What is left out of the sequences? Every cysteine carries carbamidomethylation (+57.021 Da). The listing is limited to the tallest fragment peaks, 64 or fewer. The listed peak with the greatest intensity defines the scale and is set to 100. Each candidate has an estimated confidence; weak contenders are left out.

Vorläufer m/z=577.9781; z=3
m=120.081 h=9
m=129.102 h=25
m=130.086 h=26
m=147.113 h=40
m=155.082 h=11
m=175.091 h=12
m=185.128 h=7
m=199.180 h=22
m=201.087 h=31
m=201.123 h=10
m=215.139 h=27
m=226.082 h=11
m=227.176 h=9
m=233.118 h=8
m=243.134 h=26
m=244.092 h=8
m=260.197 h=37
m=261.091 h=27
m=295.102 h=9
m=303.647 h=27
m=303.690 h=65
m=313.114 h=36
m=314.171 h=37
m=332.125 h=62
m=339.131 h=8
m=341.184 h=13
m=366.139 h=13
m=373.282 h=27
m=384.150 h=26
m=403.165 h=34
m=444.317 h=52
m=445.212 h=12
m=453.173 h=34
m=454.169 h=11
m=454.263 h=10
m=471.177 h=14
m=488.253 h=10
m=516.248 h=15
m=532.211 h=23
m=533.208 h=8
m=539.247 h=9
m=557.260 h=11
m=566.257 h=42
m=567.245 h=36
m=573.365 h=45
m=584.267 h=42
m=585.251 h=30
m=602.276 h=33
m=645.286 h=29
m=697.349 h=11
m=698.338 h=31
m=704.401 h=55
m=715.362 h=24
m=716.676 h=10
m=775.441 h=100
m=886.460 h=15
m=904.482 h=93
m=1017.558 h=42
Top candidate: ENSASLIIEAMEALIK
Reliability: near certain
Chemical formula: C75H130N18O26S; Calculated mass: 1730.9124 Da; Precursor mass error: +0.0 ppm; Intensity explained: 72%; Backbone bonds with an ion: 11 of 15; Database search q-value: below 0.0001; Species: Streptococcus mutans; Measured neutral mass: 1730.912 Da; Order not shown by the fragments: E1-N2, S3-L6
Labelled peaks: y1 147.113; y2 260.197; y3 373.282; y4 444.317; y5 573.365; y6 704.401; y7 775.441; y8 904.482; y9 1017.558; b2 244.092; b6 602.276; b7 715.362; y1-18 129.102; y1-17 130.086; y8-18 886.460; b2-18 226.082; b3-18 313.114; b4-18 384.150; b6-18 584.267; b6-17 585.251; b7-18 697.349; b7-17 698.338; internal-AL 185.128; internal-LI-28 199.180; internal-EA 201.087; internal-SL 201.123; internal-IE-28 215.139; internal-LI 227.176; internal-IE 243.134; internal-ME 261.091; internal-IEA 314.171; internal-EAM 332.125; internal-AMEA 403.165; internal-IEAM 445.212

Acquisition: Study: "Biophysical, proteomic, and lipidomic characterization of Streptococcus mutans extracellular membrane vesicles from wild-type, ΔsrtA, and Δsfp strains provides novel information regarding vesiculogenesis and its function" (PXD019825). The biological material was derived from Streptococcus mutans serotype C. Experimental condition: material: cytoplasmic membrane; medium: Terleckyj defined medium; genotype: wild type. Enzyme used for proteolysis: trypsin. Instrument | Q Exactive HF.